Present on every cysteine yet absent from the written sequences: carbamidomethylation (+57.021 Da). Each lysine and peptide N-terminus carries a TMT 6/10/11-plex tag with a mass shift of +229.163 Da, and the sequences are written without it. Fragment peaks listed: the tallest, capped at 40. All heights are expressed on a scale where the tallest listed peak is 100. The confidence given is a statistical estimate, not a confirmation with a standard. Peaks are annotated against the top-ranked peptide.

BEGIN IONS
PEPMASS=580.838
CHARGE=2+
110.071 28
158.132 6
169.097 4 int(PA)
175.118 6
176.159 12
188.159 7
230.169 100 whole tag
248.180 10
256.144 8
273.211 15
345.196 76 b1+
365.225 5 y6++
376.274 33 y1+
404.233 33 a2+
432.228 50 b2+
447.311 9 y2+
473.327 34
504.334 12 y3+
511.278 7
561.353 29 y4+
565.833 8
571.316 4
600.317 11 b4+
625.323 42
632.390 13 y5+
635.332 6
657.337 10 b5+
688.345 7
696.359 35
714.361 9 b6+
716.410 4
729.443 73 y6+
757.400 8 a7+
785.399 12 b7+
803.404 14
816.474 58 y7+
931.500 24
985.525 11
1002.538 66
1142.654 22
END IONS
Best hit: DSPAGGAK
Certainty: very high, 99%
Not ruled out: none in contention
Molecular formula: C44[13C]8H87N11[15N]2O16
Calculated monoisotopic mass: 1159.6603 Da
Matched intensity: 59%
Bond coverage: 7 of 7
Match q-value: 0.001
Residues whose order the peaks leave open: none

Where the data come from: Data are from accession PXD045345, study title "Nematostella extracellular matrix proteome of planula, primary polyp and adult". The sample is from Nematostella vectensis. Sample details: material: decellularized mesoglea (extracellular matrix). Enzymatic digestion was performed using trypsin. These spectra were measured on Q Exactive.